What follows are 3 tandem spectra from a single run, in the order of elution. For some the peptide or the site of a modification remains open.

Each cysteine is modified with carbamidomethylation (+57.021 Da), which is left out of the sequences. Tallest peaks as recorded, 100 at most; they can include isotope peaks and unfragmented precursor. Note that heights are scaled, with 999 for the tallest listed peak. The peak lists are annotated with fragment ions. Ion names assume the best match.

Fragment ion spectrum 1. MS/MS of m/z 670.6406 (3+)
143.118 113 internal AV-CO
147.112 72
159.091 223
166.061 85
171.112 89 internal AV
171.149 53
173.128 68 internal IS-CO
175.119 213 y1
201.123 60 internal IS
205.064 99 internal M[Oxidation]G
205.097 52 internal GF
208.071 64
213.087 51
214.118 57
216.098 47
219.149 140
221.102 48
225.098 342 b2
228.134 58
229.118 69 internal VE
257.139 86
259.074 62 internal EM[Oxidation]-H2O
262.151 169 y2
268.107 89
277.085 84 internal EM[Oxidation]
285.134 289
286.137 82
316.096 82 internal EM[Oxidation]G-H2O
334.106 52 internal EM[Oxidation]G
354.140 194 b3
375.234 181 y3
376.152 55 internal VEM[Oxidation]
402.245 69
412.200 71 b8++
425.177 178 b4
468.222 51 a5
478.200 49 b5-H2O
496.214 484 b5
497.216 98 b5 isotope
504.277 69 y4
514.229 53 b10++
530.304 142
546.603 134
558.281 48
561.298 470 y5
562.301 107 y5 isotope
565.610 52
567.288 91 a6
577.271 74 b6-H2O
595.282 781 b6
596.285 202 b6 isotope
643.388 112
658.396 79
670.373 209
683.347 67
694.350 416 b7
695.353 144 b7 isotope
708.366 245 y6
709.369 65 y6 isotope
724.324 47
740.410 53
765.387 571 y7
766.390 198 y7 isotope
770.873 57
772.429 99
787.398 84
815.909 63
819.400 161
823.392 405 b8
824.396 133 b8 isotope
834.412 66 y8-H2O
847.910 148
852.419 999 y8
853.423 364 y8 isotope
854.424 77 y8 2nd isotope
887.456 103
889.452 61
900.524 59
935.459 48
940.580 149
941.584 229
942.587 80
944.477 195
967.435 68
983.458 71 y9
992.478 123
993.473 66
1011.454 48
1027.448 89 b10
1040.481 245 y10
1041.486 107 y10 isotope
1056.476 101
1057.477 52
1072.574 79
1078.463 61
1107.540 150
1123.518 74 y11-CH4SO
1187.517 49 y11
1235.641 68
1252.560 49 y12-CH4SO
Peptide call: SHEAAVVEM[Oxidation]GMSGFGEISR
Estimated probability: 0.95

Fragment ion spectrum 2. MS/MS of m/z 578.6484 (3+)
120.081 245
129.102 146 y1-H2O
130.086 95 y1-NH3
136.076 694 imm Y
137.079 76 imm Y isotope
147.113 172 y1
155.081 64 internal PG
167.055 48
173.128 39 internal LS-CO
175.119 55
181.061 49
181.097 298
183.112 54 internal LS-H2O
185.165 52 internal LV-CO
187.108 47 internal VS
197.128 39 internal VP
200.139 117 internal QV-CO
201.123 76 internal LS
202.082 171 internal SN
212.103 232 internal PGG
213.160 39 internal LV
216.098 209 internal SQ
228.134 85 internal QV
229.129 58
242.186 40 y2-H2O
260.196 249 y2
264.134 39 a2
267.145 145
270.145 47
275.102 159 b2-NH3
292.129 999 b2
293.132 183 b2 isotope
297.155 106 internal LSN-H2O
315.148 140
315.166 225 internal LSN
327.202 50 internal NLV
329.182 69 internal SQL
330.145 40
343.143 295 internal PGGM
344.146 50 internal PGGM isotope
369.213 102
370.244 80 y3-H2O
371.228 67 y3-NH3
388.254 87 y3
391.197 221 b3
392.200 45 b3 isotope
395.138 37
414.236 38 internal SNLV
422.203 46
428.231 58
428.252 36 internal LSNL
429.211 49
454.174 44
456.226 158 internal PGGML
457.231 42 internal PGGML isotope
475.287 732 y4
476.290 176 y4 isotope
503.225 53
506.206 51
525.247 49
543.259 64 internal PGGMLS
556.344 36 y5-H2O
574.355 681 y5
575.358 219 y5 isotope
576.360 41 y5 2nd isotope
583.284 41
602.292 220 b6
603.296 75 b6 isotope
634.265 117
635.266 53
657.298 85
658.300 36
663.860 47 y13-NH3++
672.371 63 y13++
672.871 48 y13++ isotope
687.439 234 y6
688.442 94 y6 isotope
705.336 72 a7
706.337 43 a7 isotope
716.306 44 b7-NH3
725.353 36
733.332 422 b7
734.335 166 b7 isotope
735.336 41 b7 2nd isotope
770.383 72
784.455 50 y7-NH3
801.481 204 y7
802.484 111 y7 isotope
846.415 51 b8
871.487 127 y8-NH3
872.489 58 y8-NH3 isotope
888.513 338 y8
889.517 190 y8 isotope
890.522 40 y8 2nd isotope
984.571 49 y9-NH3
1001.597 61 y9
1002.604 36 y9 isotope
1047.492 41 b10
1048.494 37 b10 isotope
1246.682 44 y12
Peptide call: YQVPGGMLSNLVSQLK
Estimated probability: 0.99

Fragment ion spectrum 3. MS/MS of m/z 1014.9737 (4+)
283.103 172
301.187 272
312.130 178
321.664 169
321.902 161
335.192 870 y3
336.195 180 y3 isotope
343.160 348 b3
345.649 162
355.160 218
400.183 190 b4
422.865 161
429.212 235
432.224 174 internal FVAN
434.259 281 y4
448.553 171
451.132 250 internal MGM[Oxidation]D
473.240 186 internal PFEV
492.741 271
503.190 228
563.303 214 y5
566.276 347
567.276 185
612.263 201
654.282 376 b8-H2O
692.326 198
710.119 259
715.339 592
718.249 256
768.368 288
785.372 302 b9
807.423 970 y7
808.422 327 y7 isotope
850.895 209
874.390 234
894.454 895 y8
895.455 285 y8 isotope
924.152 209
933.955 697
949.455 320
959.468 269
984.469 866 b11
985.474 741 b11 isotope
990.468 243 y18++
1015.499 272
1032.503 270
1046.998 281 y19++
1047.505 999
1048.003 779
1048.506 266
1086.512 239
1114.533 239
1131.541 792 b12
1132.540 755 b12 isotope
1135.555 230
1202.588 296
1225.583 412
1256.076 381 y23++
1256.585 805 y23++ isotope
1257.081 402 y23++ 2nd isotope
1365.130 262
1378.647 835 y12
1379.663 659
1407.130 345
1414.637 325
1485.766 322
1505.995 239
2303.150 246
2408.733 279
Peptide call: VDQGGGGTIAQFVANMGM[Oxidation]DVIDCGVAVLSM[Oxidation]HSPFEVTSK
Estimated probability: 0.80
Next best: VDQGGGGTIAQFVANM[Oxidation]GMDVIDCGVAVLSM[Oxidation]HSPFEVTSK - 0.05

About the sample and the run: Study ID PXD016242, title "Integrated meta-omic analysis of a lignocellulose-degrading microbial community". Experimental condition: organism: SEM1b microbial consortium (Ruminiclostridium thermocellum, Coprothermobacter proteolyticus, Methanothermobacter thermautotrophicus and others); material: cells from culture; medium: spruce cellulose medium; time: 18 h. The protease here was trypsin. Setup: Q Exactive, HCD.